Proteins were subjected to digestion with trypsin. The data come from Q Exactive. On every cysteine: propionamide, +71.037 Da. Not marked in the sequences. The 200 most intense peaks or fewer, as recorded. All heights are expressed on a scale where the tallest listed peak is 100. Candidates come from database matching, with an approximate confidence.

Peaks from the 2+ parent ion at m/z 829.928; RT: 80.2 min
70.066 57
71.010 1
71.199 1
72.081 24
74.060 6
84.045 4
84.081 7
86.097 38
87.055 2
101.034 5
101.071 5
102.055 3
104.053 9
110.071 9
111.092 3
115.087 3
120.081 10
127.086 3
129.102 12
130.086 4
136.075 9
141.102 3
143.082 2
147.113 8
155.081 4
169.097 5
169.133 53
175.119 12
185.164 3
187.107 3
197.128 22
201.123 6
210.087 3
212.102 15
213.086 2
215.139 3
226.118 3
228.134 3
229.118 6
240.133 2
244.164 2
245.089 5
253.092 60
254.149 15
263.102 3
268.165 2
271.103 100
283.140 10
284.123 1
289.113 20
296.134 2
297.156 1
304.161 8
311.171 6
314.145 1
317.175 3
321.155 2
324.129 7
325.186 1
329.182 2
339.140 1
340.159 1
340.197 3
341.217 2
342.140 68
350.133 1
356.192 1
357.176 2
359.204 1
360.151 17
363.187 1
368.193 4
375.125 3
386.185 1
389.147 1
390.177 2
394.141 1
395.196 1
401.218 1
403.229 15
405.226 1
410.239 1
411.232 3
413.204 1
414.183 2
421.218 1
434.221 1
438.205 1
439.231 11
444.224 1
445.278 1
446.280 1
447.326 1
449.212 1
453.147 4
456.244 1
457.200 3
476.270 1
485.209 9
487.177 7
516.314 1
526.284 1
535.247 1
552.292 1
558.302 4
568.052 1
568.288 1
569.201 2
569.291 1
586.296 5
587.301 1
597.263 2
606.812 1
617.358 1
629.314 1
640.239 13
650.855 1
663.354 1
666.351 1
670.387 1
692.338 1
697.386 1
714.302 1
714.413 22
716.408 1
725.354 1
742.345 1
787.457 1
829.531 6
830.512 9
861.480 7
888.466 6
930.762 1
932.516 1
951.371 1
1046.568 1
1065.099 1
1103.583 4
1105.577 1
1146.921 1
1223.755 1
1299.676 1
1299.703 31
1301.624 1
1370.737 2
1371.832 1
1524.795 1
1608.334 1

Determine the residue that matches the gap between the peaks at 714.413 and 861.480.
The interval measures 147.067 and matches phenylalanine (F), residue mass 147.068.

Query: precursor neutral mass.
The calculation (m/z − 1.00728) × 2 returns 1657.841 Da.

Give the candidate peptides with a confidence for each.
[Carbamyl]-GSTAPVGGGAFPTIVER (0.90)

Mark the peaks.
175.12: y1+ +R | 304.16: y2+ +E | 403.23: y3+ +V | 516.31: y4+ +I | 617.36: y5+ +T | 714.41: y6+ +P | 861.48: y7+ +F | 932.52: y8+ +A | 1046.57: y10+ +GG | 1103.58: y11+ +G | 552.29: y11++ | 1299.70: y13+ +PV | 1370.74: y14+ +A | 101.03: b1+ +[Carbamyl]-G | 289.11: b3+ +ST | 360.15: b4+ +A | 457.20: b5+ +P | 697.39: y6-NH3+ | 271.10: b3-H2O+ | 342.14: b4-H2O+ | 141.10: internal AP-CO | 169.10: internal AP | 169.13: internal PV-CO | 197.13: internal PV | 201.12: internal VE-CO | 215.14: internal TI | 229.12: internal VE | 254.15: internal PVG | 268.17: internal APV | 311.17: internal PVGG | 325.19: internal APVG | 357.18: internal STAP | 368.19: internal PVGGG | 439.23: internal PVGGGA | 70.07: Imm-P | 72.08: Imm-V | 74.06: Imm-T | 84.05: Imm-E-H2O | 86.10: Imm-L/I | 102.06: Imm-E | 120.08: Imm-F

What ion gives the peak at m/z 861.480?
Assignment for m/z 861.480: y7+, i.e. the last 7 residues (FPTIVER), charge 1+.

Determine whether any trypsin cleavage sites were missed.
Missed cleavages: none.